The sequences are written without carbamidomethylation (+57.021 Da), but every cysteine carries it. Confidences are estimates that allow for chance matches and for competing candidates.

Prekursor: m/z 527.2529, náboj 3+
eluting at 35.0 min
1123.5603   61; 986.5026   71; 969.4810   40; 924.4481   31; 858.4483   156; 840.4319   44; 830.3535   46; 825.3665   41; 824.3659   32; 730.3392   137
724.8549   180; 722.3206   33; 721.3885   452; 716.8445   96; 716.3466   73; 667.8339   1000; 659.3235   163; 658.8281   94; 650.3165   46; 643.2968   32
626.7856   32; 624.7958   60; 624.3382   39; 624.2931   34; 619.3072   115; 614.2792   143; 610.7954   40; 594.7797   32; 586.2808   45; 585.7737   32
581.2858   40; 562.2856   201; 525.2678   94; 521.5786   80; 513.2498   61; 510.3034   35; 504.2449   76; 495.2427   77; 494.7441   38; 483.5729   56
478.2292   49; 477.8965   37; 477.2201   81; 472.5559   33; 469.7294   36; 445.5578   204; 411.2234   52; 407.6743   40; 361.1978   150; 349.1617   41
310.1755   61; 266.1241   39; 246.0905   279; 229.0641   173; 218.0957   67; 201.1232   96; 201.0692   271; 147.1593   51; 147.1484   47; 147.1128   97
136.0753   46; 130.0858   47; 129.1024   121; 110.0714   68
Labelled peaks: 147.1128 -> y1 +K, 310.1755 -> y2 +Y, 411.2234 -> y3 +T, 525.2678 -> y4 +N, 624.3382 -> y5 +V, 721.3885 -> y6 +P, 361.1978 -> y6^2+, 858.4483 -> y7 +H, 986.5026 -> y8 +Q, 1123.5603 -> y9 +H, 562.2856 -> y9^2+, 619.3072 -> y10^2+ +N, 667.8339 -> y11^2+ +P, 445.5578 -> y11^3+, 724.8549 -> y12^2+ +N, 483.5729 -> y12^3+, 246.0905 -> b2 +MN, 129.1024 -> y1-H2O, 130.0858 -> y1-NH3, 840.4319 -> y7-H2O, 969.4810 -> y8-NH3, 610.7954 -> y10-NH3^2+, 658.8281 -> y11-H2O^2+, 659.3235 -> y11-NH3^2+, 716.3466 -> y12-NH3^2+, 229.0641 -> b2-NH3, 626.7856 -> b11-H2O^2+, 218.0957 -> a2, 521.5786 -> p-NH3^3+, 266.1241 -> internal HQ, 349.1617 -> internal PNH, 477.2201 -> internal PNHQ, 478.2292 -> internal VNTY, 614.2792 -> internal PNHQH, 110.0714 -> imm H, 136.0753 -> imm Y, 716.8445 -> y12-NH3^2+ isotope
Candidates: {"MNPNHQHPVNTYK": "99%"}
Monoisotopic mass: 1578.7361 Da
Bonds covered: 12 of 12
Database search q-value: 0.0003
Taxon: Saccharomyces cerevisiae
Precursor neutral mass: 1578.737 Da
Order taken from the database: none

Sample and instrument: Species sampled: Saccharomyces cerevisiae. Recorded for this sample: material: recombinant full-length Sgo1 with condensin holo-complex; treatment: BS3 crosslinking; extract: gel band, GluC then trypsin digest. The protease here was trypsin. Acquisition instrument: Orbitrap Fusion Lumos.